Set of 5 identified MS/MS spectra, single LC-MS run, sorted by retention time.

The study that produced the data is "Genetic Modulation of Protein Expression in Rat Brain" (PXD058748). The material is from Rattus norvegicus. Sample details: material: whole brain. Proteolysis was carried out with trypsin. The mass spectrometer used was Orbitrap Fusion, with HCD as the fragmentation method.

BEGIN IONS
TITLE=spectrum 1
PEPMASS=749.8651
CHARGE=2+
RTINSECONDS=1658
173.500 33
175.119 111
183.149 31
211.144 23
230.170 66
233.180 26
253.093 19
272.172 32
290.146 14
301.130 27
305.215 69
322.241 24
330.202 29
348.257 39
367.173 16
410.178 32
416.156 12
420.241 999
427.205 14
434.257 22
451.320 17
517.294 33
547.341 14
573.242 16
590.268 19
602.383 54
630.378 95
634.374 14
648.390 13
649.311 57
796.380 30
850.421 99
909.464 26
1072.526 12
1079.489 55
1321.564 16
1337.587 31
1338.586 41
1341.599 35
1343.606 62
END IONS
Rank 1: (tmtpro)-DNDFIYHDR [0.99]
Assigned peaks: y_1 (175.12), y_2 (290.15), y_3 (427.21), y_4 (590.27), y_6 (850.42), y_8 (1079.49), b_1 (420.24), b_3 (649.31), b_4 (796.38), b_5 (909.46), b_6 (1072.53), y_3-17 (410.18), y_4-17 (573.24), int(HD) (253.09), int(YH) (301.13), int(YHD) (416.16), tag ion (305.22)

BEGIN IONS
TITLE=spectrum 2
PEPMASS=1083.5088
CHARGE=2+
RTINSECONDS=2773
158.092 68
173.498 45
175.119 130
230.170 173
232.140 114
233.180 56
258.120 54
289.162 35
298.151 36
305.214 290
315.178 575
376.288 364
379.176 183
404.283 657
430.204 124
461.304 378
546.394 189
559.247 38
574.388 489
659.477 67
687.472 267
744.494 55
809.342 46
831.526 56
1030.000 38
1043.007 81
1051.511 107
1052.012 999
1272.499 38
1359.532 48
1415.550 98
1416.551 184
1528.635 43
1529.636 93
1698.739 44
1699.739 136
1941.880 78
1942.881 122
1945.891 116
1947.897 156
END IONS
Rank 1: (tmtpro)-VGLIGSC(cam)TNSSYEDM(ox)GR [0.99]
Assigned peaks: y_1 (175.12), y_2 (232.14), y_3 (379.18), b_1 (404.28), b_2 (461.30), b_3 (574.39), b_4 (687.47), b_5 (744.49), b_6 (831.53), y_1-17 (158.09), y_3-64 (315.18), y_4-64 (430.20), y_5-64 (559.25), y_7-64 (809.34), y_13-64 (1415.55), y_14-64 (1528.64), y_16-64 (1698.74), a_1 (376.29), a_3 (546.39), a_4 (659.48), prec-64(2+) (1051.51), tag ion (305.21)

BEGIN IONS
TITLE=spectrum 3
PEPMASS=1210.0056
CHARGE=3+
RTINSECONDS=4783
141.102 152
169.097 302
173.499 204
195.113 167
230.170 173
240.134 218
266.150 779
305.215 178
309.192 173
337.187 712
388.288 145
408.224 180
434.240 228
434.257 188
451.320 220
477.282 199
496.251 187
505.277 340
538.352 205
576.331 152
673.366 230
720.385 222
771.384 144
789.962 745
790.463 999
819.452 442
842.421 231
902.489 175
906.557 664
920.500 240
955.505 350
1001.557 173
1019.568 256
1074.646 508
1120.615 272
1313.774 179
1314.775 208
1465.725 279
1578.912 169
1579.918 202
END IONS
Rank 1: (tmtpro)-EAASGVTVTVTGPPAAPAPAPPAPAAPAPGTLSK(tmtpro) [0.90]
Assigned peaks: y_1 (451.32), y_2 (538.35), y_6 (906.56), y_8 (1074.65), y_11 (1313.77), y_14 (1578.91), y_14(2+) (789.96), b_1 (434.26), b_3 (576.33), b_5 (720.39), b_6 (819.45), b_7 (920.50), b_8 (1019.57), b_9 (1120.62), b_7-18 (902.49), b_8-18 (1001.56), int(PA-28) (141.10), int(PA) (169.10), int(PP) (195.11), int(PAA) (240.13), int(PPA) (266.15), int(PPAA) (337.19), int(PAAPA) (408.22), int(PPAAP) (434.24), int(PPAAPA) (505.28), tag ion (305.22), y_14(2+) 13C (790.46), y_11 13C (1314.78), y_14 13C (1579.92)

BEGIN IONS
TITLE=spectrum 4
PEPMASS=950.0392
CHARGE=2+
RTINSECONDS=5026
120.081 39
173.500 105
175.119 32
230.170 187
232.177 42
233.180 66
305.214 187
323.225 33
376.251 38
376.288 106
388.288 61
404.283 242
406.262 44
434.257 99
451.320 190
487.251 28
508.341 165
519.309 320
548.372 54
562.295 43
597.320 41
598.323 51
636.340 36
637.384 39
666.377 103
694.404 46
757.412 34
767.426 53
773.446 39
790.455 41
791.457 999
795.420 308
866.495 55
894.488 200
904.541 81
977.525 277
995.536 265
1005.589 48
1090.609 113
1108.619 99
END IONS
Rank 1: (tmtpro)-VDFEVTIPGEGK(tmtpro) [0.99]
Assigned peaks: y_1 (451.32), y_2 (508.34), y_3 (637.38), y_4 (694.40), y_5 (791.46), y_6 (904.54), y_7 (1005.59), b_1 (404.28), b_2 (519.31), b_3 (666.38), b_4 (795.42), b_5 (894.49), b_6 (995.54), b_7 (1108.62), y_5-18 (773.45), b_6-18 (977.53), b_7-18 (1090.61), a_1 (376.29), a_4 (767.43), a_5 (866.50), imm. F (120.08), tag ion (305.21)

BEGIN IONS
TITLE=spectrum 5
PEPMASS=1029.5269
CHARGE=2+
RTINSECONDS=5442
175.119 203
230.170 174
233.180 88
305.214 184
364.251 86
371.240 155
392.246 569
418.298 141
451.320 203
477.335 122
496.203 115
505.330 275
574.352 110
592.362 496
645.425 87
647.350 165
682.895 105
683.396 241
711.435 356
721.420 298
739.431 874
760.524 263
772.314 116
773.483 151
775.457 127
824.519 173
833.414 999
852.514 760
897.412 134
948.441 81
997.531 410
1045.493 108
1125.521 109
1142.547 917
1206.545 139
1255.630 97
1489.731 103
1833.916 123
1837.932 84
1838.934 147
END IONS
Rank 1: (tmtpro)-SISFIPPDGEFELM(ox)R [0.99]
Assigned peaks: y_1 (175.12), y_7 (897.41), y_10 (1206.55), b_1 (392.25), b_2 (505.33), b_3 (592.36), b_4 (739.43), b_5 (852.51), y_3-64 (371.24), y_5-64 (647.35), y_7-64 (833.41), y_8-64 (948.44), y_9-64 (1045.49), y_10-64 (1142.55), y_11-64 (1255.63), y_13-64 (1489.73), b_3-18 (574.35), b_4-18 (721.42), a_1 (364.25), a_2 (477.34), a_4 (711.44), a_5 (824.52), prec-64(2+) (997.53), int(PPDGE) (496.20), tag ion (305.21)